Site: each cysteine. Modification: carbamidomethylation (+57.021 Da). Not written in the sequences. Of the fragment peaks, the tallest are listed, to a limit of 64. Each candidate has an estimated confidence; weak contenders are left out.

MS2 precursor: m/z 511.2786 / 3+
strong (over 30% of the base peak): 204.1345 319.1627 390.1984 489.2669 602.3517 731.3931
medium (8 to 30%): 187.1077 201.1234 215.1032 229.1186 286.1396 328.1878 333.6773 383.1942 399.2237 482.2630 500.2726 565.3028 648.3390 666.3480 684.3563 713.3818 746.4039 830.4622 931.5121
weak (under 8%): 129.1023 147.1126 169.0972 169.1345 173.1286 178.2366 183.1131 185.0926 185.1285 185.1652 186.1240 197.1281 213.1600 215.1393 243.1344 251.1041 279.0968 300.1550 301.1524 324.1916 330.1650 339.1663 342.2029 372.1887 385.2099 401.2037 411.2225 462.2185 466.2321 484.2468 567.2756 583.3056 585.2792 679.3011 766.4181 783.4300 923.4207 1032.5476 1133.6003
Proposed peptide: VDLATTTVELVAN[+0.9840]GK [99%]
Elemental formula: C66H114N16O25
Matched intensity: 84%
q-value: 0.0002
Protein: leucine--tRNA ligase (LOC113508534, A0A7E5X4Q3)
Protein's organism: Trichoplusia ni
Labelled peaks:
ion	m/z
y1-H2O	129.1023
y1	147.1126
int(TV-CO)	173.1286
int(TV-H2O)	183.1131
int(LA)	185.1285
int(LV-CO)	185.1652
y2-H2O	186.1240
a2	187.1077
int(TV)	201.1234
y2	204.1345
int(LV)	213.1600
b2	215.1032
int(EL-CO)	215.1393
int(DL)	229.1186
int(EL)	243.1344
int(VAN[+0.9840])	286.1396
int(DLA)	300.1550
y3-H2O	301.1524
y3	319.1627
int(VEL-H2O)	324.1916
b3	328.1878
int(TVE)	330.1650
int(VEL)	342.2029
y4-H2O	372.1887
y4	390.1984
b4	399.2237
int(DLAT)	401.2037
b5-H2O	482.2630
y5	489.2669
b5	500.2726
b6-H2O	583.3056
y6	602.3517
b7-H2O	684.3563
y7-H2O	713.3818
y7	731.3931
parent++	766.4181
b8-H2O	783.4300
y8	830.4622
y9	931.5121
y10	1032.5476
y11	1133.6003

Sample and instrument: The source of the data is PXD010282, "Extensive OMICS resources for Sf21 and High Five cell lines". Organisms in this study: Spodoptera frugiperda and Trichoplusia ni. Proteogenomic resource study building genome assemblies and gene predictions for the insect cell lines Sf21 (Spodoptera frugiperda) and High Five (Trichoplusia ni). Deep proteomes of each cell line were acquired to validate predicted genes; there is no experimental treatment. Sample details: strain: High Five; material: cells; extract: tryptic peptides, high pH reversed-phase prefractionated; method: MaxQuant Andromeda peak list, HCD FTMS. For digestion, trypsin was used. Note that fragments of known charge are reported as if singly charged.